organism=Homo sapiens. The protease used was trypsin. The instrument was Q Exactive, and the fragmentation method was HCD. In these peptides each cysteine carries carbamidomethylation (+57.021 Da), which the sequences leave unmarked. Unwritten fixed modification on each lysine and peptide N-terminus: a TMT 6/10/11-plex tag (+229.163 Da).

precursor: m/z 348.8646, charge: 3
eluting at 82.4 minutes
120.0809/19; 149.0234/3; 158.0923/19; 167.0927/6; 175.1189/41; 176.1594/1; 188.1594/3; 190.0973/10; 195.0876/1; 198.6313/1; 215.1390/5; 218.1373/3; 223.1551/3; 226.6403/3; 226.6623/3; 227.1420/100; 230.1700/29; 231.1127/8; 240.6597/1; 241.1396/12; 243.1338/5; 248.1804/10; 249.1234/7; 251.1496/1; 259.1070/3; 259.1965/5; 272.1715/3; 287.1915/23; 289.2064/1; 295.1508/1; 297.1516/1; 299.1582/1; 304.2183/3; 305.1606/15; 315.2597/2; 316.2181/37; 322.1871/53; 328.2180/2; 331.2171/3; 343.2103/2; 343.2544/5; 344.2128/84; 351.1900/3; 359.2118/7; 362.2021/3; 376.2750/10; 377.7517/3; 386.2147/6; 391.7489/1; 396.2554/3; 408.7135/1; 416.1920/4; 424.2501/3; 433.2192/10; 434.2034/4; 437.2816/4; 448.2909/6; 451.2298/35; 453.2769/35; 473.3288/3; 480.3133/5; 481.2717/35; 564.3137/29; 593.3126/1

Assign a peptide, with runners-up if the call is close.
GGHLEFR
ID confidence: 99%

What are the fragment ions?
175.1189 is y1, 322.1871 is y2, 451.2298 is y3, 564.3137 is y4, 351.1900 is y5(2+), 287.1915 is b1, 344.2128 is b2, 481.2717 is b3, 241.1396 is b3(2+), 362.2021 is b5(2+), 158.0923 is y1-NH3, 305.1606 is y2-NH3, 433.2192 is y3-H2O, 434.2034 is y3-NH3, 259.1965 is a1, 316.2181 is a2, 453.2769 is a3, 167.0927 is internal GH-CO, 195.0876 is internal GH, 215.1390 is internal LE-CO, 223.1551 is internal HL-CO, 243.1338 is internal LE, 251.1496 is internal HL, 120.0809 is immonium F, 230.1700 is intact tag

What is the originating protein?
Basement membrane-specific heparan sulfate proteoglycan core protein (HSPG2, P98160), residues 3986 to 3992.

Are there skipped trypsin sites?
Count: 0.

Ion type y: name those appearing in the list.
y1, y2, y3, y4 and y5.

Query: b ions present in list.
b1, b2, b3 and b5.